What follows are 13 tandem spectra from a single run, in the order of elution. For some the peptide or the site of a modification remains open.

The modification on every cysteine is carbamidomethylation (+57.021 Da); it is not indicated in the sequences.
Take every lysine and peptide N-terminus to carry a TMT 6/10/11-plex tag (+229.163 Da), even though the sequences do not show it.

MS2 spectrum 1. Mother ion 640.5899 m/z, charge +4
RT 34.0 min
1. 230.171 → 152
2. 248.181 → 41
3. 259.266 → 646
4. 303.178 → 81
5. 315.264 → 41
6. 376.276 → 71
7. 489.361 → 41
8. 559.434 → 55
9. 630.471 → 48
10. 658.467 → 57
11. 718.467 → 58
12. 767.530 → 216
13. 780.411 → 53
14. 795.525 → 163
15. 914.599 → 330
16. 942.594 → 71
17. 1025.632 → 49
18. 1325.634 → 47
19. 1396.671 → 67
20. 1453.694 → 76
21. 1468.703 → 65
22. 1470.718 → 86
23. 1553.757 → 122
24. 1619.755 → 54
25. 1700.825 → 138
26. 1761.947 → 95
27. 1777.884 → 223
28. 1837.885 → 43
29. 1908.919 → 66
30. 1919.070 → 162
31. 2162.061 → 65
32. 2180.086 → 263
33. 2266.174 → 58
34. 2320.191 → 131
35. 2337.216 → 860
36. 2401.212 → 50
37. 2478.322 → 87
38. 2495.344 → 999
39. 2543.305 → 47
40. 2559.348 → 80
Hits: {"KAHFM(ox)AQQCQDQTLK and a sodium ion in place of a proton (+21.982 Da), position not fixed by the fragments": 0.75}
Neutral mass: 2558.330 Da
Fragment assignments: 230.171 -> tag ion; 376.276 -> y1; 489.361 -> y2; 559.434 -> a1; 630.471 -> a2; 658.467 -> b2; 718.467 -> y4; 767.530 -> a3; 795.525 -> b3; 914.599 -> a4; 942.594 -> b4; 1025.632 -> b5-CH4SO; 1453.694 -> y10-NH3; 1470.718 -> y10; 1553.757 -> y11-CH4SO; 1700.825 -> y12-CH4SO; 1777.884 -> b11-CH4SO; 1837.885 -> y13-CH4SO; 1908.919 -> y14-CH4SO; 2559.348 -> precursor

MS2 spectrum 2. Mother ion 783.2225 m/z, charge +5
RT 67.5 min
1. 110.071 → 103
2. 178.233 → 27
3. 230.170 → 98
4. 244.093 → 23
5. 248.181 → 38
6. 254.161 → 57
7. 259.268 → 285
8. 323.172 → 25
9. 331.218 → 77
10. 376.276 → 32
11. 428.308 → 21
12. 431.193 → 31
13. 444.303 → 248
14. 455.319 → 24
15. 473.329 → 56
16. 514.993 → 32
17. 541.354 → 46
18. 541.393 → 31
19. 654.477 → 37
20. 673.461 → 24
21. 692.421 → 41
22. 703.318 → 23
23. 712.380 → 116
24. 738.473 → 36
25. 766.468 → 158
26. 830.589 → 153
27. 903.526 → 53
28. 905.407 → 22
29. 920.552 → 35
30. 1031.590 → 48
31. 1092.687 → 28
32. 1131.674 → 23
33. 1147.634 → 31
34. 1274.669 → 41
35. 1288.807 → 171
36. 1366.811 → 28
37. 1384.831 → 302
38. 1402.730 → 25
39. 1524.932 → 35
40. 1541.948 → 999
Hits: {"TLPPQHQN(deam)QQPGFEYLM(ox)DPRPVFDKPK": 0.50, "TLPPQHQNQ(deam)QPGFEYLM(ox)DPRPVFDKPK": 0.25, "TLPPQHQN(deam)QQP(ox)GFEYLMDPRPVFDKPK": 0.20}
The site of the modification is ambiguous.
Species: Bacillus subtilis; Neutral mass: 3911.076 Da
Fragment assignments (first sequence): 110.071 -> imm H; 230.170 -> tag ion; 244.093 -> internal-QN(deam); 254.161 -> internal-PR; 323.172 -> internal-PPQ; 331.218 -> b1; 376.276 -> y1; 431.193 -> internal-PGFE; 444.303 -> b2; 455.319 -> y2-H2O; 473.329 -> y2; 541.354 -> b3; 703.318 -> internal-PPQHQN(deam); 712.380 -> internal-PRPVFD; 738.473 -> a5; 766.468 -> b5; 830.589 -> y3; 903.526 -> b6; 1031.590 -> b7; 1092.687 -> y5; 1274.669 -> b9; 1288.807 -> y7; 1402.730 -> b10; 1524.932 -> y9-NH3; 1541.948 -> y9

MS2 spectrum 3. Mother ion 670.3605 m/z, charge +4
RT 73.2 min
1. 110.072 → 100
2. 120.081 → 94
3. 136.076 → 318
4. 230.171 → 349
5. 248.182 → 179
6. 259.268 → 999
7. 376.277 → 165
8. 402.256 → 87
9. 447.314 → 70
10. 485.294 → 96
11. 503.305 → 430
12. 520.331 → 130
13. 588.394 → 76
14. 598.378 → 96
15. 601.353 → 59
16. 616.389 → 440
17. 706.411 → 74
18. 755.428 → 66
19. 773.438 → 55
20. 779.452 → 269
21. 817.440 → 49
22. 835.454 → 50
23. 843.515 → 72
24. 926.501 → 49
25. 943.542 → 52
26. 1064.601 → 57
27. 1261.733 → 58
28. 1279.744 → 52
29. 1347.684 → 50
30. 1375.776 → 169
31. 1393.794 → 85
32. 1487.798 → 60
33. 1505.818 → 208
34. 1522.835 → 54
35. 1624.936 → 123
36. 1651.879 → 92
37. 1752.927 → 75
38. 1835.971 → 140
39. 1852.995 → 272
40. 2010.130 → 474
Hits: no peptide assigned
Neutral mass: 2677.413 Da

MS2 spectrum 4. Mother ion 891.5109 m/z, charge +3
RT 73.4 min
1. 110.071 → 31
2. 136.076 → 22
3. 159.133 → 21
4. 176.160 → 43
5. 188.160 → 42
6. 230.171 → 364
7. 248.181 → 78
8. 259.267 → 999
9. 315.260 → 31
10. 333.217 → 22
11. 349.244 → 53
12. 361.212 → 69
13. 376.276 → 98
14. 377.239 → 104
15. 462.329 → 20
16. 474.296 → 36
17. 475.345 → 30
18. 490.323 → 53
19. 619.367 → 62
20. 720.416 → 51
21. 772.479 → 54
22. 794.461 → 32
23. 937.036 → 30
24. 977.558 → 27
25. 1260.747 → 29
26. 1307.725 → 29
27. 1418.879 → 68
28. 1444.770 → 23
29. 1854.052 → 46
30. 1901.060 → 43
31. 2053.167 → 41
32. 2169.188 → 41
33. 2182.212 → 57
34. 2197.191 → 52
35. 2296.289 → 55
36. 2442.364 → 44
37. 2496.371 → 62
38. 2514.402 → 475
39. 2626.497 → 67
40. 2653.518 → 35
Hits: {"FIETVGTYNPVAKPAEVK + a sodium ion in place of a proton (+21.982 Da) (site open)": 0.90}
Species: Bacillus subtilis; Neutral mass: 2671.511 Da
Fragment assignments: 136.076 -> imm Y; 230.171 -> tag ion; 349.244 -> a1; 376.276 -> y1; 377.239 -> b1; 462.329 -> a2; 475.345 -> y2; 490.323 -> b2; 619.367 -> b3; 720.416 -> b4; 794.461 -> y5; 977.558 -> b7; 1418.879 -> y9; 1854.052 -> y13; 2296.289 -> y17

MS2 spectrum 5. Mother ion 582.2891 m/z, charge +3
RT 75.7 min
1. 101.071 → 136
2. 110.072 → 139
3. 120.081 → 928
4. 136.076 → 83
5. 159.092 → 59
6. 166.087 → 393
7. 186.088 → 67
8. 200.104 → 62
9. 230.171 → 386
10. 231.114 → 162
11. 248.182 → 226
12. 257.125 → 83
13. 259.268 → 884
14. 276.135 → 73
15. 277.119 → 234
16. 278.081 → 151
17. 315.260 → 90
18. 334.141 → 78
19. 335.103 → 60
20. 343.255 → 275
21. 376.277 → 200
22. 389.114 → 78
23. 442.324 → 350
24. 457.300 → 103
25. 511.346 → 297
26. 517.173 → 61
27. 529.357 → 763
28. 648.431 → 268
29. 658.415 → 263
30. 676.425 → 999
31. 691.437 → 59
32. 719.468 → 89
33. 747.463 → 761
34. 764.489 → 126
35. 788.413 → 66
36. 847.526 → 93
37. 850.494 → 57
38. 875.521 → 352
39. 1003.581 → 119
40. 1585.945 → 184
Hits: {"LVSFAQQQ(deam)M(ox)GGGQF picked at isotope +1": 0.80, "LVSFAQQQM(ox)GGGQ(deam)F picked at isotope +1": 0.10}
Species: Bacillus subtilis; Neutral mass: 1743.845 Da (M+1 peak)
Fragment assignments (first sequence): 101.071 -> imm Q; 120.081 -> imm F; 166.087 -> y1; 186.088 -> internal-GQ; 200.104 -> internal-AQ; 230.171 -> tag ion; 257.125 -> internal-QQ; 276.135 -> y2-H2O; 277.119 -> y2-NH3; 315.260 -> a1; 334.141 -> y3-NH3; 343.255 -> b1; 442.324 -> b2; 511.346 -> b3-H2O; 529.357 -> b3; 648.431 -> a4; 658.415 -> b4-H2O; 676.425 -> b4; 719.468 -> a5; 747.463 -> b5; 847.526 -> a6; 875.521 -> b6; 1003.581 -> b7

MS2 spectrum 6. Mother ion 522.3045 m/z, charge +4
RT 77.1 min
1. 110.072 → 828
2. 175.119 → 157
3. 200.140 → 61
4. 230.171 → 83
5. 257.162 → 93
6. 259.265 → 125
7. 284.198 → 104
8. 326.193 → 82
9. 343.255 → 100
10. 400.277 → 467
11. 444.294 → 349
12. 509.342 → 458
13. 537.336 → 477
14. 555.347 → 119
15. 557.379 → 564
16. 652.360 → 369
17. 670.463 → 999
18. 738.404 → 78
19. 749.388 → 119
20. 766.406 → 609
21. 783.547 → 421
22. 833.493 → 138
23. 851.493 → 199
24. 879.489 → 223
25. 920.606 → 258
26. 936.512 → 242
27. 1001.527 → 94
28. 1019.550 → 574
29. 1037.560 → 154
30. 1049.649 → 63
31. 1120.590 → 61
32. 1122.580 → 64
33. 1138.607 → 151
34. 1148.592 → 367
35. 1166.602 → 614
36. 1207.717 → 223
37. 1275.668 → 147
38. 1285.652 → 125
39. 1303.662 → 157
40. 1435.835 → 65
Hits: {"LGHN(deam)NIGTEHILLGLVR": 0.50, "LGHNN(deam)IGTEHILLGLVR": 0.45}
The site of the modification is ambiguous.
Species: Bacillus subtilis; Neutral mass: 2085.189 Da
Fragment assignments (first sequence): 110.072 -> imm H; 175.119 -> y1; 230.171 -> tag ion; 257.162 -> y2-NH3; 284.198 -> internal-LLG; 343.255 -> b1; 400.277 -> b2; 444.294 -> y4; 509.342 -> a3; 537.336 -> b3; 557.379 -> y5; 652.360 -> b4; 670.463 -> y6; 766.406 -> b5; 783.547 -> y7; 851.493 -> a6; 879.489 -> b6; 920.606 -> y8; 936.512 -> b7; 1019.550 -> b8-H2O; 1037.560 -> b8; 1049.649 -> y9; 1138.607 -> a9; 1148.592 -> b9-H2O; 1166.602 -> b9; 1207.717 -> y11; 1275.668 -> a10; 1285.652 -> b10-H2O; 1303.662 -> b10

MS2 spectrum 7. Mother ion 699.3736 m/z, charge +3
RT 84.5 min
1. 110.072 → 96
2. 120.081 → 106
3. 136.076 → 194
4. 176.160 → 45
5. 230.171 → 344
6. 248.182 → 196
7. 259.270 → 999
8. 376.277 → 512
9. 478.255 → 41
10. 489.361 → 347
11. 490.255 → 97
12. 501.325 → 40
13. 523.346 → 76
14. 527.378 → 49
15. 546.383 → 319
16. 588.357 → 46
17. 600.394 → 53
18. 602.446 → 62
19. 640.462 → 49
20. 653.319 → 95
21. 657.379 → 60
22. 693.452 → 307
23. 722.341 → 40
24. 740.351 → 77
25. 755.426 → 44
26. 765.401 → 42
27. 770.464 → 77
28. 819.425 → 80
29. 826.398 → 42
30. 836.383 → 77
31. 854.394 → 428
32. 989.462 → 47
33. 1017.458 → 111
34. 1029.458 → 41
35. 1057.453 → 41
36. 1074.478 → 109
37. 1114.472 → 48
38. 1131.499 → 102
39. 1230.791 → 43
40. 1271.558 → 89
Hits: {"MEYSNYGGASLFGLK picked at isotope +1": 0.99}
Explained intensity: 62%; Bonds covered: 11 of 14; Species: Bacillus subtilis; Neutral mass: 2095.099 Da (M+1 peak); Order taken from the database: M1-E2, A9-L11
Fragment assignments: 120.081 -> imm F; 136.076 -> imm Y; 230.171 -> tag ion; 376.277 -> y1; 489.361 -> y2; 490.255 -> b2; 546.383 -> y3; 653.319 -> b3; 693.452 -> y4; 722.341 -> b4-H2O; 740.351 -> b4; 826.398 -> a5; 836.383 -> b5-H2O; 854.394 -> b5; 989.462 -> a6; 1017.458 -> b6; 1057.453 -> b7-NH3; 1074.478 -> b7; 1114.472 -> b8-NH3; 1131.499 -> b8; 1271.558 -> b10-H2O

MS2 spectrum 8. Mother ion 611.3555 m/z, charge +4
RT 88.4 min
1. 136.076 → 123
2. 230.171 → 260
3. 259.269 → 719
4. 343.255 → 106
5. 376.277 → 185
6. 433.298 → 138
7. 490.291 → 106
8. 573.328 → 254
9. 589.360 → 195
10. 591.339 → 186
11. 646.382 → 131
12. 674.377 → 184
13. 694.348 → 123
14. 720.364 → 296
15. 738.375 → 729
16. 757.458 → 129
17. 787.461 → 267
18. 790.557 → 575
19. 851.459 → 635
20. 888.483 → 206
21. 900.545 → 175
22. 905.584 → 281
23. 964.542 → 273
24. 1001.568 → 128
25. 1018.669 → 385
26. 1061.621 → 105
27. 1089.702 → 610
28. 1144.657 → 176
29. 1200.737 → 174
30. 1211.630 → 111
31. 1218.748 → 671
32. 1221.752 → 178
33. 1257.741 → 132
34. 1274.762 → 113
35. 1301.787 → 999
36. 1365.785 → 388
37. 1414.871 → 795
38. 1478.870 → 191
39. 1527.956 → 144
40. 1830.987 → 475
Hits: {"IM(diox)TMLLIM(ox)EALDKGK": 0.70, "IMTM(diox)LLIM(ox)EALDKGK": 0.20}
The site of the modification is ambiguous.
Species: Bacillus subtilis; Neutral mass: 2441.393 Da
Fragment assignments (first sequence): 230.171 -> tag ion; 343.255 -> b1; 376.277 -> y1; 433.298 -> y2; 646.382 -> y13+++; 720.364 -> b4-H2O; 738.375 -> b4; 790.557 -> y3; 851.459 -> b5; 905.584 -> y4; 964.542 -> b6; 1018.669 -> y5; 1089.702 -> y6; 1200.737 -> y7-H2O; 1218.748 -> y7; 1301.787 -> y8-CH4SO; 1365.785 -> y8; 1414.871 -> y9-CH4SO; 1478.870 -> y9; 1527.956 -> y10-CH4SO

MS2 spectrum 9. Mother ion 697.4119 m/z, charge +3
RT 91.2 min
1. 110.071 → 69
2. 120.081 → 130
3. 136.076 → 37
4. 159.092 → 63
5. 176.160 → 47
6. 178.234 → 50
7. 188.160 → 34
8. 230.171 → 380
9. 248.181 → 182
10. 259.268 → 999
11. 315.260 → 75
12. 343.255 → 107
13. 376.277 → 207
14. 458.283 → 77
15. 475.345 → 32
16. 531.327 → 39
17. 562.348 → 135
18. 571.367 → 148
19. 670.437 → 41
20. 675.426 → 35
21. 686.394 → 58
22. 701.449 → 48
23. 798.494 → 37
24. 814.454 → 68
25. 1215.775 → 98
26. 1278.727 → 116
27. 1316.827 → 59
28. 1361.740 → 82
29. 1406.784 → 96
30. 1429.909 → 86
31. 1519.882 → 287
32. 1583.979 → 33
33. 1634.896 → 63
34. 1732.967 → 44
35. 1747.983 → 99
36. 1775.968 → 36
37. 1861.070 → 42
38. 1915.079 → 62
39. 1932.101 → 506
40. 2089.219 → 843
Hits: {"LLDLGAPSIIVQNEK with a sodium ion in place of a proton (+21.982 Da); the site is not settled": 0.35}
Neutral mass: 2089.214 Da
Fragment assignments: 230.171 -> tag ion; 315.260 -> a1; 343.255 -> b1; 376.277 -> y1; 571.367 -> b3; 1278.727 -> y9; 1406.784 -> y11; 1519.882 -> y12; 1634.896 -> y13; 1747.983 -> y14

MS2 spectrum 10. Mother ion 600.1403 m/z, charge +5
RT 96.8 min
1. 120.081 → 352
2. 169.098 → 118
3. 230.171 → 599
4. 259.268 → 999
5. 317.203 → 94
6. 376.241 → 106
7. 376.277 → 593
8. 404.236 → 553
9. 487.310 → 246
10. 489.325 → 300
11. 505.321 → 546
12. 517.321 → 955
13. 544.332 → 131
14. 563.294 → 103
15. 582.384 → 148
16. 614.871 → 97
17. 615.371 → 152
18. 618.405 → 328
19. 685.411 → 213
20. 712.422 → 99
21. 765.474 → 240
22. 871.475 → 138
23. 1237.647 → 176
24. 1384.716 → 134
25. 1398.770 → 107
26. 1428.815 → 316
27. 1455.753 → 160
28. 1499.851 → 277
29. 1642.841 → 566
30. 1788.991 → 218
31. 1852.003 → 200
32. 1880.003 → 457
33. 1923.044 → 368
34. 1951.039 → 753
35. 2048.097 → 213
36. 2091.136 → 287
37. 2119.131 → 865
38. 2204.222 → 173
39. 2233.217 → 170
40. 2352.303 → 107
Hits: unidentified
Neutral mass: 2995.665 Da

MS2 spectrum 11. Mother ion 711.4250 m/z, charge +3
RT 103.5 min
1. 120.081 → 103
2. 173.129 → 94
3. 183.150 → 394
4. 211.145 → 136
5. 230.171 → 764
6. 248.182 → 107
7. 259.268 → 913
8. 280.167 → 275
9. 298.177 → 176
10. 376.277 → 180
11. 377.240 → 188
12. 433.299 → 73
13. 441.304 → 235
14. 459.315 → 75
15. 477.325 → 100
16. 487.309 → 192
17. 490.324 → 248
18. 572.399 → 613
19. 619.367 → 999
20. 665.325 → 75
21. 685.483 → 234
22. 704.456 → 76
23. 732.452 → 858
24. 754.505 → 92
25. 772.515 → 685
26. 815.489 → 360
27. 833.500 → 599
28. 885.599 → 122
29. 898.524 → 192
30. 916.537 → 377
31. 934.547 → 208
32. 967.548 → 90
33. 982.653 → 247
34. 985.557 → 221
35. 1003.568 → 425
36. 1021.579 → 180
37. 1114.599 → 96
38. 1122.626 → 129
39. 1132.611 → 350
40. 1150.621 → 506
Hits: {"FIELTTSEPISILT(-h2o)K": 0.90}
Explained intensity: 82%; Bonds covered: 14 of 14; Species: Bacillus subtilis; Neutral mass: 2131.253 Da; Order taken from the database: none
Fragment assignments: 120.081 -> imm F; 183.150 -> internal-PI-CO; 211.145 -> internal-PI; 230.171 -> tag ion; 280.167 -> internal-PIS-H2O; 298.177 -> internal-PIS; 376.277 -> y1; 377.240 -> b1; 441.304 -> y2-H2O; 459.315 -> y2; 490.324 -> b2; 572.399 -> y3; 619.367 -> b3; 685.483 -> y4; 704.456 -> a4; 732.452 -> b4; 754.505 -> y5-H2O; 772.515 -> y5; 815.489 -> b5-H2O; 833.500 -> b5; 885.599 -> y6; 916.537 -> b6-H2O; 934.547 -> b6; 982.653 -> y7; 1003.568 -> b7-H2O; 1021.579 -> b7; 1122.626 -> a8; 1132.611 -> b8-H2O; 1150.621 -> b8

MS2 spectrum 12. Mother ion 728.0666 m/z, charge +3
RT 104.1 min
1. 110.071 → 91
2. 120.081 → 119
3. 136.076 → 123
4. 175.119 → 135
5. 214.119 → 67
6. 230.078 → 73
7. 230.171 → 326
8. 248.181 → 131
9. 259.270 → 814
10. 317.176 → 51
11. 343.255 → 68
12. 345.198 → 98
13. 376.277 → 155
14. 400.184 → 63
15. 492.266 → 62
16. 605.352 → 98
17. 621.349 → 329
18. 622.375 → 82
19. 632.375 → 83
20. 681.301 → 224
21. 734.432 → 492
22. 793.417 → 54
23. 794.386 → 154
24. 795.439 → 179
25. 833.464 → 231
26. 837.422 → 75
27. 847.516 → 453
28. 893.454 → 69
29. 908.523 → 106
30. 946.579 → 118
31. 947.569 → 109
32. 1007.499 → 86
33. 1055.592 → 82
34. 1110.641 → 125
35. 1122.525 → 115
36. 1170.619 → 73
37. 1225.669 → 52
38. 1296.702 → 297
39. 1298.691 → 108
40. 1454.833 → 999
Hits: {"IYDLIVLN(deam)NVLGGSMSSR picked at isotope +1": 0.85}
Explained intensity: 38%; Bonds covered: 11 of 17; Species: Bacillus subtilis; Neutral mass: 2181.178 Da (M+1 peak); Order taken from the database: Y2-D3, G12-S17
Fragment assignments: 136.076 -> imm Y; 175.119 -> y1; 230.171 -> tag ion; 343.255 -> b1; 621.349 -> b3; 681.301 -> y7; 734.432 -> b4; 794.386 -> y8; 847.516 -> b5; 893.454 -> y9; 946.579 -> b6; 1007.499 -> y10; 1122.525 -> y11

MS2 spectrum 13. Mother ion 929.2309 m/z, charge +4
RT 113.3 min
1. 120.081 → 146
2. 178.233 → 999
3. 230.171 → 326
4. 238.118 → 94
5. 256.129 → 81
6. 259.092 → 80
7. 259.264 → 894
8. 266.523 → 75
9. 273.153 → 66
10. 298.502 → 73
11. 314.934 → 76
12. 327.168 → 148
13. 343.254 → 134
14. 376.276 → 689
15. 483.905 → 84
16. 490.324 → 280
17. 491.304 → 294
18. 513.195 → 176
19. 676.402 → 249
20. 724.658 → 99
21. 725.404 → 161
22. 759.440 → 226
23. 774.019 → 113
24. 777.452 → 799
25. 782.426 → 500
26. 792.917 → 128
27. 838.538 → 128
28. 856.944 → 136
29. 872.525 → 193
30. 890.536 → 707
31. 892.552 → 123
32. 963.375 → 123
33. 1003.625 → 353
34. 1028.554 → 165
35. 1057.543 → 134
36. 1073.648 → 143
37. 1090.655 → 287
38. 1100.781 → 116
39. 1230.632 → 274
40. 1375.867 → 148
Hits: {"LFWTLLSPN(deam)GGGEPTGALAEEIN(deam)SVFGSFDK": 0.65, "LFWTLLSPN(deam)GGGEPTGALAEEINSVFGSFDK picked at isotope +1": 0.05}
Either deamidation, or the instrument picked a heavier isotope.
Neutral mass: 3712.894 Da
Fragment assignments (first sequence): 120.081 -> imm F; 230.171 -> tag ion; 238.118 -> internal-PTG-H2O; 256.129 -> internal-PTG; 259.092 -> internal-EE; 327.168 -> internal-PTGA; 343.254 -> b1; 376.276 -> y1; 490.324 -> b2; 491.304 -> y2; 513.195 -> internal-PN(deam)GGGE; 676.402 -> b3; 725.404 -> y4; 759.440 -> b4-H2O; 777.452 -> b4; 782.426 -> y5; 872.525 -> b5-H2O; 890.536 -> b5; 1003.625 -> b6; 1090.655 -> b7; 1230.632 -> y9

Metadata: The sample was prepared from Bacillus subtilis PY79. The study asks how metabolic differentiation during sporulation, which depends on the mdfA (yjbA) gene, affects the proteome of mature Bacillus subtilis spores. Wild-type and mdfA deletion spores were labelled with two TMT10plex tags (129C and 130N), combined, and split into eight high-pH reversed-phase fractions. Sample conditions: strain: PY79; material: mature spores; extract: high pH reversed-phase peptide fraction; fraction: 6. The digesting enzyme was trypsin. MS used: Orbitrap Fusion.